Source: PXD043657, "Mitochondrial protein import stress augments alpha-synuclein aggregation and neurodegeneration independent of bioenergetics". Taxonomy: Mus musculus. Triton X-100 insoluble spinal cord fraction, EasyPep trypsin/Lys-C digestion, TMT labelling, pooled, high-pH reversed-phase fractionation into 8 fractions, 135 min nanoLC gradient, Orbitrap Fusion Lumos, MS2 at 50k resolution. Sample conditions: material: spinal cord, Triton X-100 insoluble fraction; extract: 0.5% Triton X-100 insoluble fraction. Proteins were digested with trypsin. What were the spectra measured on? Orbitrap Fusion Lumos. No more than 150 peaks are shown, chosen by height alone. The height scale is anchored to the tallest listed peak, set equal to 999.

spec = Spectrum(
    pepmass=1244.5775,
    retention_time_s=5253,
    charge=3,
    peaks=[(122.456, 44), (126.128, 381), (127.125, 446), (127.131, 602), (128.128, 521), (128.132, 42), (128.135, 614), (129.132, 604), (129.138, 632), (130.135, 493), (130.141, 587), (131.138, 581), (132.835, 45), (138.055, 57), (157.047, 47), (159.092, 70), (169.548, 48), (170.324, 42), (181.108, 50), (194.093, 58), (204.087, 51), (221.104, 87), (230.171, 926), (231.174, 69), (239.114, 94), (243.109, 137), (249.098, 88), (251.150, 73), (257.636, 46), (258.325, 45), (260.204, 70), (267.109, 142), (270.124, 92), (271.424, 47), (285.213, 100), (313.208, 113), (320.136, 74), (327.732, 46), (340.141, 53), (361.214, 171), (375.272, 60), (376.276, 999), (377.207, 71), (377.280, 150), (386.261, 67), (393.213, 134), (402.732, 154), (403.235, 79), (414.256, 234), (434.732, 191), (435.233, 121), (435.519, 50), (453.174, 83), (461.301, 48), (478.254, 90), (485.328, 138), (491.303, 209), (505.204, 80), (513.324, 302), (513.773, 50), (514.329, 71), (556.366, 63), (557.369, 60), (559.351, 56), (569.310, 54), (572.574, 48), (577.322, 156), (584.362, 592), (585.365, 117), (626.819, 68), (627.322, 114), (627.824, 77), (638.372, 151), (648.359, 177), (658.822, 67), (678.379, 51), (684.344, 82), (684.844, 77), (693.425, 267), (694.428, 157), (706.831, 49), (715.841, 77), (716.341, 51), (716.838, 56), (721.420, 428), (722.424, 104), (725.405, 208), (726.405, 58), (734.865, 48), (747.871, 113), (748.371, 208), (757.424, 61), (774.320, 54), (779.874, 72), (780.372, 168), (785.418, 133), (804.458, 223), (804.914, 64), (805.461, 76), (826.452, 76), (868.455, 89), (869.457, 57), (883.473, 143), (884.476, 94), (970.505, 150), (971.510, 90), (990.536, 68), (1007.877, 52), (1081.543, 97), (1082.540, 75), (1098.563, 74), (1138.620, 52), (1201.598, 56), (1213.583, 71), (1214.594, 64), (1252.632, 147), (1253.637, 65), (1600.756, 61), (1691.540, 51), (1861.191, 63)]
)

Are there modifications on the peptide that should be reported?
Yes, it carries a TMT 6/10/11-plex tag on the N-terminus, oxidation on M1, oxidation on M6 and a TMT 6/10/11-plex tag on K28.

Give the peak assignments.
- 376.276: y1
- 491.303: y2
- 638.372: y3
- 725.405: y4
- 826.452: y5
- 883.473: y6
- 970.505: y7
- 1098.563: y8
- 1213.583: y9
- 377.207: b1
- 478.254: b2
- 577.322: b3
- 648.359: b4
- 785.418: b5
- 393.213: b5++
- 1081.543: y8-NH3
- 414.256: b2-CH4SO
- 513.324: b3-CH4SO
- 584.362: b4-CH4SO
- 721.420: b5-CH4SO
- 868.455: b6-CH4SO
- 1201.598: b8-CH4SO
- 757.424: a5
- 453.174: int. HEAD
- 505.204: int. FDNQ
- 159.092: Imm-W
- 230.171: intact tag
- 126.128: reporter
- 127.125: reporter
- 127.131: reporter
- 128.128: reporter
- 128.132: reporter
- 128.135: reporter
- 129.132: reporter
- 129.138: reporter
- 130.135: reporter
- 130.141: reporter
- 131.138: reporter
- 231.174: intact tag M+1
- 377.280: y1 M+1
- 514.329: b3-CH4SO M+1
- 585.365: b4-CH4SO M+1
- 722.424: b5-CH4SO M+1
- 726.405: y4 M+1
- 869.457: b6-CH4SO M+1
- 884.476: y6 M+1
- 971.510: y7 M+1
- 1082.540: y8-NH3 M+1
- 1214.594: y9 M+1

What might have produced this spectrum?
(+229.16)-M(+15.99)TVAHM(+15.99)WFDNQIHEADTTEDQSGTSFDK(+229.16) (99%)

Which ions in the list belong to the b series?
b1, b2, b3, b4 and b5.